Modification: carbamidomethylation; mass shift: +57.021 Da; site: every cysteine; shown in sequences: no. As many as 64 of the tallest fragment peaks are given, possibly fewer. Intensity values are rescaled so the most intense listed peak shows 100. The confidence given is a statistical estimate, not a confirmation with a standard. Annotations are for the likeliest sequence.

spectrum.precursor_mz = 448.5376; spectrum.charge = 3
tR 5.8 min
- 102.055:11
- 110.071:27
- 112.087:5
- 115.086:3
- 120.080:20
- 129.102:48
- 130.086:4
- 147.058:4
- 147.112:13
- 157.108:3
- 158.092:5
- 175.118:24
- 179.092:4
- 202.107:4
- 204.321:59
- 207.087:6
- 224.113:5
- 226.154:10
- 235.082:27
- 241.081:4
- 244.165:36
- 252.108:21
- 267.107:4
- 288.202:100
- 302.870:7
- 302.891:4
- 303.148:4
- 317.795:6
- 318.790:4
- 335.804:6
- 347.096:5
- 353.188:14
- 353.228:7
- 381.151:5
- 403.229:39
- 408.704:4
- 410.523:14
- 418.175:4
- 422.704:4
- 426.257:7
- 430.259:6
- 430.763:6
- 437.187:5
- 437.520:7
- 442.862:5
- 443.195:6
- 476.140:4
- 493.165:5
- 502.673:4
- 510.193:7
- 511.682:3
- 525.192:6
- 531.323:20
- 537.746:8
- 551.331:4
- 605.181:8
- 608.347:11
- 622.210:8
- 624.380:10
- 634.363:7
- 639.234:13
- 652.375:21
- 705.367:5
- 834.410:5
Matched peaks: imm. E at 102.055; imm. H at 110.071; imm. R-NH3 at 112.087; y1-H2O at 157.108; y1-NH3 at 158.092; y1 at 175.118; a2 at 224.113; b2-NH3 at 235.082; b2 at 252.108; int(HE) at 267.107; y2 at 288.202; int(MK[Carbamyl]) at 303.148; y5++ at 353.188; b3 at 381.151; y3 at 403.229; y6-H2O++ at 408.704; y9+++ at 410.523; int(MK[Carbamyl]D) at 418.175; p-NH3+++ at 442.862; p-NH3+++ isotope at 443.195; b4-NH3 at 493.165; b4 at 510.193; int(HEEE) at 525.192; y8-H2O++ at 537.746; b5-NH3 at 622.210; b5 at 639.234; y5 at 705.367; y6 at 834.410
Ranked matches:
- NHEEEMK[Carbamyl]DLR [75%]

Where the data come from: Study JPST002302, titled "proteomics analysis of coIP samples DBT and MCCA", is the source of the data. The analysed material came from Mus musculus. The sample: treatment: anti-DBT antibody pull-down. The digesting enzyme was trypsin. Which instrument and fragmentation? Q Exactive and HCD.